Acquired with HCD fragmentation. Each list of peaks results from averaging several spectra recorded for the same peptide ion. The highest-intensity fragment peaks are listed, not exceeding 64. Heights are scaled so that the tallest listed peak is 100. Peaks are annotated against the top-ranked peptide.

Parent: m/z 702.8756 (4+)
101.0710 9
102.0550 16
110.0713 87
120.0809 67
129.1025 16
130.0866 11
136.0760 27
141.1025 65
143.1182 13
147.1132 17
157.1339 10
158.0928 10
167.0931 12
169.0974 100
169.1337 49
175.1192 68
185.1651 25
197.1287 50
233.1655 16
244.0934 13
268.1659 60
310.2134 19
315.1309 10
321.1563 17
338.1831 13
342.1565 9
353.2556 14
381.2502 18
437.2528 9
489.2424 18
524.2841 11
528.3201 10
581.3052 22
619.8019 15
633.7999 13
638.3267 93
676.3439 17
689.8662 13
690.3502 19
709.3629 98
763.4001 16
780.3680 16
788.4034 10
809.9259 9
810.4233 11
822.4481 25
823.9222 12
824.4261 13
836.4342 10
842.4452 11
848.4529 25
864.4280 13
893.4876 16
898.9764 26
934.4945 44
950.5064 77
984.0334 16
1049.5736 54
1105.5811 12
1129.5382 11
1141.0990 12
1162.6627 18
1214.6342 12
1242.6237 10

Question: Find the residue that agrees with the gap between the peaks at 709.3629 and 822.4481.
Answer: For a gap of 113.0852, the match is leucine or isoleucine (L/I), with residue mass 113.0841.

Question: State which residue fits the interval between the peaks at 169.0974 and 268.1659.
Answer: For a gap of 99.0685, the match is valine (V), with residue mass 99.0684.

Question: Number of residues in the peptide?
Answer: 28 residues in total.

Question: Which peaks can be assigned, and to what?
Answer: {"y1+ +R": 175.12, "y2+ +Y": 338.18, "y3+ +V": 437.25, "y4+ +S": 524.28, "y5+ +G": 581.31, "y6+ +G": 638.33, "y7+ +A": 709.36, "y8+ +I": 822.45, "y9+ +A": 893.49, "y10+ +G": 950.51, "y11+ +V": 1049.57, "y12+ +L": 1162.66, "y22++": 1105.58, "y23++ +A": 1141.10, "y24++ +F": 1214.63, "b2+ +AP": 169.10, "b3+ +V": 268.17, "b4+ +I": 381.25, "b5+ +F": 528.32, "b8+ +ANE[Cation:Na]": 864.43, "b16++": 823.92, "y1-NH3+": 158.09, "y2-NH3+": 321.16, "a2+": 141.10, "a4+": 353.26, "a8+": 836.43, "int. PV-CO": 169.13, "int. PV": 197.13, "int. PVI": 310.21, "int. FGH": 342.16, "imm H": 110.07, "imm F": 120.08, "imm Y": 136.08, "b16++ 13C": 824.43}

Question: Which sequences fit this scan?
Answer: APVIFANEVATGLFGHLVGAIAGGSVYR plus a sodium ion in place of a proton (+21.982 Da), site not determined
Probability: 99%

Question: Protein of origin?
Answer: Metalloprotease PmbA (pmbA, P0AFK0), residues 244 to 271.

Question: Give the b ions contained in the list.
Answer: b2, b3, b4, b5, b8 and b16.

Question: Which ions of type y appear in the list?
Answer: y1, y2, y3, y4, y5, y6, y7, y8, y9, y10, y11, y12, y22, y23 and y24.

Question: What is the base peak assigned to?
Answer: Ion: b2+. m/z: 169.0974. Corresponds to the first 2 residues (AP), charge 1+.